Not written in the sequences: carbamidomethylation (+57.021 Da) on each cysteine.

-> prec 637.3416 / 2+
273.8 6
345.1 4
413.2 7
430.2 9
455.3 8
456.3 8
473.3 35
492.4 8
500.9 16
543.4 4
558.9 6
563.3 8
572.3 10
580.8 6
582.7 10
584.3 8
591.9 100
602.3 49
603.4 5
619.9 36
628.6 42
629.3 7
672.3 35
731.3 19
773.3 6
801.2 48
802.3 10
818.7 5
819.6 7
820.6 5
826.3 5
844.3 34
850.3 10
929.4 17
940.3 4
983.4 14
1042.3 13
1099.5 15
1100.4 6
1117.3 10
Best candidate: ICRLEEQLGR [99%]
Molecular formula: C52H92N18O17S
Mass error: +6.1 ppm
Intensity explained: 63%
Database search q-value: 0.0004
Organism: Homo sapiens
Measured neutral mass: 1272.669 Da
Order not shown by the fragments: none
Marked peaks:
273.8 6 (?)
345.1 4 (y(3))
413.2 7 (b(3)-NH3)
430.2 9 (b(3))
455.3 8 (y(4)-H2O)
456.3 8 (?)
473.3 35 (y(4))
492.4 8 (?)
500.9 16 (y(8)++)
543.4 4 (b(4))
558.9 6 (?)
563.3 8 (?)
572.3 10 (?)
580.8 6 (y(9)++)
582.7 10 (?)
584.3 8 (y(5)-H2O)
591.9 100 (?)
602.3 49 (y(5))
603.4 5 (y(5) 13C)
619.9 36 (?)
628.6 42 (precursor-H2O++)
629.3 7 (?)
672.3 35 (b(5))
731.3 19 (y(6))
773.3 6 (a(6))
801.2 48 (b(6))
802.3 10 (b(6) 13C)
818.7 5 (?)
819.6 7 (?)
820.6 5 (?)
826.3 5 (y(7)-H2O)
844.3 34 (y(7))
850.3 10 (?)
929.4 17 (b(7))
940.3 4 (?)
983.4 14 (y(8)-NH3)
1042.3 13 (b(8))
1099.5 15 (b(9))
1100.4 6 (b(9) 13C)
1117.3 10 (?)

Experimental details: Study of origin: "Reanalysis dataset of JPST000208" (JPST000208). Sample source (organism): Homo sapiens. Conditions of this sample: material: cultured cells; health: colorectal cancer; mixed cell lines: SW480 (non-metastatic) and SW620 (metastatic). enzyme=trypsin. Measured on LTQ Orbitrap Velos. Fragment masses are of low resolution, good to about 0.5 m/z.